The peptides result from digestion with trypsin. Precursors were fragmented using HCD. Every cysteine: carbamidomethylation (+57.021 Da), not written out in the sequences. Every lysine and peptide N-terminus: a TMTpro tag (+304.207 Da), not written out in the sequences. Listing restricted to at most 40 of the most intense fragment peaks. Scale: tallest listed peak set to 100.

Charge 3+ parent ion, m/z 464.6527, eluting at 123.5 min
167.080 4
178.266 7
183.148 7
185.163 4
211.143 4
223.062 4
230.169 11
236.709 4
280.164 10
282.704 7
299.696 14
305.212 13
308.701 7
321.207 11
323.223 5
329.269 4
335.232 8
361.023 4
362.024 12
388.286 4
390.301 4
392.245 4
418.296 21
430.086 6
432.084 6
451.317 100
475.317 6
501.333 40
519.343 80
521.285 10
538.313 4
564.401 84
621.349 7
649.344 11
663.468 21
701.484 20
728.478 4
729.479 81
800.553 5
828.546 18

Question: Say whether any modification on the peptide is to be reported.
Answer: No, nothing to report.

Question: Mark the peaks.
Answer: 183.148 (int. PL-CO) | 211.143 (int. PL) | 282.704 (y2^2+) | 305.212 (whole tag) | 390.301 (a1) | 418.296 (b1) | 451.317 (y1) | 501.333 (b2-H2O) | 519.343 (b2) | 564.401 (y2) | 663.468 (y3) | 701.484 (a4) | 729.479 (b4) | 800.553 (a5) | 828.546 (b5)

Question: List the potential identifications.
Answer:
1) LTPLVLK [95%]

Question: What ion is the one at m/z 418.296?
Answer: The ion b1 gives the peak at m/z 418.296; it corresponds to the first residue (L), charge 1+.

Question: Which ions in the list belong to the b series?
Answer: b1, b2, b4 and b5.

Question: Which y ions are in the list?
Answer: y1, y2 and y3.